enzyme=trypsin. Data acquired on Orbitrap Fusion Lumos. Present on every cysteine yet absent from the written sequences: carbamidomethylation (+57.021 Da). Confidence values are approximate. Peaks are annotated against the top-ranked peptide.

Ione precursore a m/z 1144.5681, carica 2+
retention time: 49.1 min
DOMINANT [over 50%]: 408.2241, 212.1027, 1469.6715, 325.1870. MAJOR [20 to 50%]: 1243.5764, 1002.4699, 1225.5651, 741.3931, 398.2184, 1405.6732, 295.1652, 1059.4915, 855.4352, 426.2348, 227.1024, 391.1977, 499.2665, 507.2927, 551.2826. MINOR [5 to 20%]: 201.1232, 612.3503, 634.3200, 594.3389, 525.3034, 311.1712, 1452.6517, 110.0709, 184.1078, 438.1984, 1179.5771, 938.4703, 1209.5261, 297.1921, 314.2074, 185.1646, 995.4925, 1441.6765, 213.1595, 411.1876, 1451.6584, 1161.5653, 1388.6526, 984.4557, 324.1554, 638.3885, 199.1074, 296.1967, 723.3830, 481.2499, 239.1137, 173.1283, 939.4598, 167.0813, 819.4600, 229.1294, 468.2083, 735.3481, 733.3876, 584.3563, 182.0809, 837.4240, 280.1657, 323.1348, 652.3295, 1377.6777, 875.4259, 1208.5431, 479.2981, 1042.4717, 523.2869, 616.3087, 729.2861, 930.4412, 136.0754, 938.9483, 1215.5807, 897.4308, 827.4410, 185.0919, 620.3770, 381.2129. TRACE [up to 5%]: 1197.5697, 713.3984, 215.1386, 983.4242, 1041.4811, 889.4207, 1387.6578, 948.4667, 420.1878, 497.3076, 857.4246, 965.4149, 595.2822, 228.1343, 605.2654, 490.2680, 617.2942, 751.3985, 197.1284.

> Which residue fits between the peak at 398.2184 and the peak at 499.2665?
The gap equals 101.0481 and corresponds to threonine (T), which has a residue mass of 101.0477.

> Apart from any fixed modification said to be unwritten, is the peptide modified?
Yes, the peptide is modified: oxidation on M8.

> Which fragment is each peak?
110.0709 = H immonium; 136.0754 = Y immonium; 182.0809 = y1; 295.1652 = y2; 296.1967 = internal LTV-H2O; 314.2074 = internal LTV; 324.1554 = internal PEP; 325.1870 = internal PNL; 398.2184 = b3; 411.1876 = internal PSPE; 426.2348 = internal PNLT; 438.1984 = internal PEPN; 499.2665 = b4; 525.3034 = internal PNLTV; 551.2826 = internal PEPNL; 584.3563 = a5; 594.3389 = b5-H2O; 612.3503 = b5; 638.3885 = internal PNLTVL; 652.3295 = internal PEPNLT; 713.3984 = a6; 723.3830 = b6-H2O; 741.3931 = b6; 819.4600 = y7; 827.4410 = a7; 837.4240 = b7-H2O; 855.4352 = b7; 897.4308 = b16++; 938.4703 = b8-CH4SO; 938.9483 = b17-H2O++; 984.4557 = b8-H2O; 995.4925 = b9-CH4SO; 1002.4699 = b8; 1041.4811 = b9-H2O; 1042.4717 = b9-NH3; 1059.4915 = b9; 1179.5771 = b11-CH4SO; 1215.5807 = a11; 1225.5651 = b11-H2O; 1243.5764 = b11; 1405.6732 = b13-CH4SO; 1441.6765 = a13; 1451.6584 = b13-H2O; 1452.6517 = b13-NH3; 1469.6715 = b13

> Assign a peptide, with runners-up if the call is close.
FLHTLENM[Oxidation]GPSPEPNLTVLY (secure)

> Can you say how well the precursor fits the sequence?
The calculated m/z comes out at 1144.5670, for an error of +1.0 ppm.

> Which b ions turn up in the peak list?
b3, b4, b5, b6, b7, b8, b9, b11, b13 and b16.

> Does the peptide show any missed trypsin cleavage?
Missed cleavages: none.

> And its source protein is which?
Formate acetyltransferase (pflB, A0A2G8I7X0), residues 349 to 368 (other genes whose proteins hold it: 2).